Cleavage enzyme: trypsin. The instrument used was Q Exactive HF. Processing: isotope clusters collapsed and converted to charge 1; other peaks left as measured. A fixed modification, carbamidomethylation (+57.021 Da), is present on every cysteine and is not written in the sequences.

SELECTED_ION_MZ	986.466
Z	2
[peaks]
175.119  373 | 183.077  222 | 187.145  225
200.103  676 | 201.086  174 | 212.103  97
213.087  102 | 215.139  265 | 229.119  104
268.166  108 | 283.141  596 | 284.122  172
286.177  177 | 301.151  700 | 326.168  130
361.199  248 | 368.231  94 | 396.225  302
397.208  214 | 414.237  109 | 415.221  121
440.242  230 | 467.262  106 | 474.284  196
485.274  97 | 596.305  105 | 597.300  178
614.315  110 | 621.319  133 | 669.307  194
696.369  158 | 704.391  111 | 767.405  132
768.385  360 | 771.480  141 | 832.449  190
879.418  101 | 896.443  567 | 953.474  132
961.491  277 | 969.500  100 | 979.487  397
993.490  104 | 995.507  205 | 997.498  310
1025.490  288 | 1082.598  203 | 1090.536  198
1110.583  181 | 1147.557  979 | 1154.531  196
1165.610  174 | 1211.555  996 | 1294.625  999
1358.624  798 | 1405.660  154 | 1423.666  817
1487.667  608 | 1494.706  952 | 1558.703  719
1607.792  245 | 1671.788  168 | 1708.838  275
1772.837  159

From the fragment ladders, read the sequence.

Precursor m/z 986.466 at 2+ works out to 1970.917 Da neutral mass.

In the y series, reading runs from the C-terminus and begins at water plus a proton (19.018):
y1 175.119: +156.101 = R
y2 361.199: +186.080 = W
y3 474.284: +113.085 = L/I
y4 621.319: +147.035 = M(+15.99)
y5 768.385: +147.066 = F
y6 896.443: +128.058 = Q
y7 1025.490: +129.047 = E
y8 1154.531: +129.041 = E
y9 1211.555: +57.024 = G
y10 1358.624: +147.069 = F
y11 1487.667: +129.043 = E
y12 1558.703: +71.036 = A
y13 1671.788: +113.085 = L/I
y14 1772.837: +101.049 = T
From the final y ion to the full peptide (MH+): 199.09 = a gap that could be A + Q

For the b series, read from the N-terminus and start from a proton (1.007):
b2 200.103: +199.096 = a gap that could be A + Q
b3 301.151: +101.048 = T
b4 414.237: +113.086 = L/I
b5 485.274: +71.037 = A
b6 614.315: +129.041 = E

From these steps alone: <gap 199.096>TLAEFGEEQFM[Oxidation]LWR. L is written for L/I.

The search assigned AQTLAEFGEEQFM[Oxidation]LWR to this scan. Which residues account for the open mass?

199.096 Da is AQ, whose residues add up to 199.096.
Total: 1970.920 Da calculated, 1970.917 Da from the precursor.

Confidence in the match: high, 99%
Annotation: {"y10-CH4SO": 1294.625, "y9": 1211.555, "y9-CH4SO": 1147.557, "y12-CH4SO": 1494.706, "y11-CH4SO": 1423.666, "y10": 1358.624, "y12": 1558.703, "b3": 301.151, "b2": 200.103, "y11": 1487.667, "b3-H2O": 283.141, "y6": 896.443, "y1": 175.119, "y5": 768.385, "b4-H2O": 396.225, "y7": 1025.490, "y7-CH4SO": 961.491, "y14-CH4SO": 1708.838, "int. TL": 215.139, "y2": 361.199, "y13-CH4SO": 1607.792, "int. TL-CO": 187.145, "b2-NH3": 183.077, "b4-NH3": 397.208, "y8-CH4SO": 1090.536, "y3": 474.284, "y8": 1154.531, "y6-CH4SO": 832.449, "int. TLA": 286.177, "int. AE": 201.086, "b3-NH3": 284.122, "y13": 1671.788, "y14": 1772.837, "y4": 621.319, "int. TLAE": 415.221, "y5-CH4SO": 704.391, "b6": 614.315, "b4": 414.237, "int. TLA-H2O": 268.166, "b5-H2O": 467.262, "b6-H2O": 596.305, "y6-NH3": 879.418, "b5": 485.274}